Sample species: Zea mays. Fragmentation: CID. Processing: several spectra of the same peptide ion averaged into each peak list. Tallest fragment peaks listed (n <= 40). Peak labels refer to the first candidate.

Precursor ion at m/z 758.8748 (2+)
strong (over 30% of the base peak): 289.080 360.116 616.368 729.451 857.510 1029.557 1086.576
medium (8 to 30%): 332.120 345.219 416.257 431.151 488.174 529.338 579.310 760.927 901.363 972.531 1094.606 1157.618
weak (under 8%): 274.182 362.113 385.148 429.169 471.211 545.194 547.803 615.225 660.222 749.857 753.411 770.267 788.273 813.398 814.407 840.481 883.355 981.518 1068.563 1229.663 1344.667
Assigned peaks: [(274.182, "y2"), (345.219, "y3"), (416.257, "y4"), (529.338, "y5"), (616.368, "y6"), (729.451, "y7"), (857.510, "y8"), (972.531, "y9"), (1029.557, "y10"), (1086.576, "y11"), (1157.618, "y12"), (579.310, "y12 2+"), (289.080, "b2"), (360.116, "b3"), (431.151, "b4"), (488.174, "b5"), (545.194, "b6"), (660.222, "b7"), (788.273, "b8"), (901.363, "b9"), (840.481, "y8-NH3"), (1068.563, "y11-H2O"), (770.267, "b8-H2O"), (883.355, "b9-H2O"), (332.120, "a3"), (749.857, "precursor-H2O 2+")]
Interpretation: [+42.0106]-MDAAGGDQLSLAAVR
Certainty: 99%
Not ruled out: -
Molecular formula: C62H105N19O23S; Theoretical neutral mass: 1515.7351 Da; Bond coverage: 12 of 14; Source protein: Chorismate mutase 2, cytosolic (CM2, B4FUP5); Position in protein: 1-15; Species: Zea mays